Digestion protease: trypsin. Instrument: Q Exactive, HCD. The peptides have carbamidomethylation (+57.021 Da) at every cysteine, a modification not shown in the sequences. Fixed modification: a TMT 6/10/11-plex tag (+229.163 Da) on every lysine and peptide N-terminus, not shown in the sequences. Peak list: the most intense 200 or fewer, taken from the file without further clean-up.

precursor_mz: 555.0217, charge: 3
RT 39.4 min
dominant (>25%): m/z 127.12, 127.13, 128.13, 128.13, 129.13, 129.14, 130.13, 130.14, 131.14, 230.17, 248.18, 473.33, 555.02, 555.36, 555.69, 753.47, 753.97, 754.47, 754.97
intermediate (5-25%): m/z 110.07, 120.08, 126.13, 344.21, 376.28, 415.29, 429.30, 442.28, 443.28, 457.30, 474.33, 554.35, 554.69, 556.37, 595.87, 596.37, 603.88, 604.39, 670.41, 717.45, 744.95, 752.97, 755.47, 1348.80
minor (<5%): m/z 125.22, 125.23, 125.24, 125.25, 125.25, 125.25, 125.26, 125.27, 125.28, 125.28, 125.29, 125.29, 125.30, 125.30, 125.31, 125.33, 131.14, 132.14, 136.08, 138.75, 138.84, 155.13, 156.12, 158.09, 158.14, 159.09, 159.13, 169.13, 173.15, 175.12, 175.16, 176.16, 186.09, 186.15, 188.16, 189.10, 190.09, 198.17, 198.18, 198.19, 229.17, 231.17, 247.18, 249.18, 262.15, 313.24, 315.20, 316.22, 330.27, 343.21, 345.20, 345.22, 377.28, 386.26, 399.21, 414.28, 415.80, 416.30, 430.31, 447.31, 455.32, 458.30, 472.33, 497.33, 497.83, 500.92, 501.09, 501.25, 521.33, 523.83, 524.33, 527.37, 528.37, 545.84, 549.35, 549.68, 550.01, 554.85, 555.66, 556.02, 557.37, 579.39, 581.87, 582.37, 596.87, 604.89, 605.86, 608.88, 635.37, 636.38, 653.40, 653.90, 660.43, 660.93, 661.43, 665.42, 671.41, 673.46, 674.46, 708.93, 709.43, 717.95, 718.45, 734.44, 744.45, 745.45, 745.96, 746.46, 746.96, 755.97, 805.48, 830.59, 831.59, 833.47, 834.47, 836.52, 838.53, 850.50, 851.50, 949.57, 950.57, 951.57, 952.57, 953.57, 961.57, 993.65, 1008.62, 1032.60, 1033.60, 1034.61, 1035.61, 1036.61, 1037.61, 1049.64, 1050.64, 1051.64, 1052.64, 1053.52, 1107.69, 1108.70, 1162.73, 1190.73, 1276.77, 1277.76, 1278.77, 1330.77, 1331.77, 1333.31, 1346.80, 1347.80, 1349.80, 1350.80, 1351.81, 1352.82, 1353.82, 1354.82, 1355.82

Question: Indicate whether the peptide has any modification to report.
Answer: No reportable modification.

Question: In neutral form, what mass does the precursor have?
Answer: 1662.043 Da, the result of (m/z minus 1.00728) times 3.

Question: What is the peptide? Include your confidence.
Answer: NIVNYKPK
Reliability: very high
Next best: none

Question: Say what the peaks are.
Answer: 126.13 tag reporter, 127.12 tag reporter, 127.13 tag reporter, 128.13 tag reporter, 128.13 tag reporter, 129.13 tag reporter, 129.14 tag reporter, 130.13 tag reporter, 130.14 tag reporter, 131.14 tag reporter, 131.14 tag reporter, 132.14 tag reporter isotope, 136.08 imm Y, 230.17 tag ion, 231.17 tag ion isotope, 316.22 a1, 344.21 b1, 345.22 b1 isotope, 376.28 y1, 377.28 y1 isotope, 415.80 y3++, 416.30 y3++ isotope, 429.30 a2, 430.31 a2 isotope, 455.32 y2-H2O, 457.30 b2, 458.30 b2 isotope, 473.33 y2, 474.33 y2 isotope, 497.33 y4++, 497.83 y4++ isotope, 528.37 a3, 545.84 y5-NH3++, 549.35 parent-NH3+++, 549.68 parent-NH3+++ isotope, 550.01 parent-NH3+++ 2nd isotope, 555.02 parent+++, 555.36 parent+++ isotope, 555.69 parent+++ 2nd isotope, 556.02 parent+++ 3rd isotope, 595.87 b6++, 596.37 b6++ isotope, 596.87 b6++ 2nd isotope, 603.88 y6++, 604.39 y6++ isotope, 604.89 y6++ 2nd isotope, 635.37 int NYK, 636.38 int NYK isotope, 660.43 y7++, 660.93 y7++ isotope, 661.43 y7++ 2nd isotope, 670.41 b4, 671.41 b4 isotope, 734.44 int VNYK, 805.48 a5, 830.59 y3, 831.59 y3 isotope, 833.47 b5, 834.47 b5 isotope, 993.65 y4, 1107.69 y5, 1108.70 y5 isotope, 1190.73 b6

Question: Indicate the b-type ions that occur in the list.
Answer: b1, b2, b4, b5 and b6.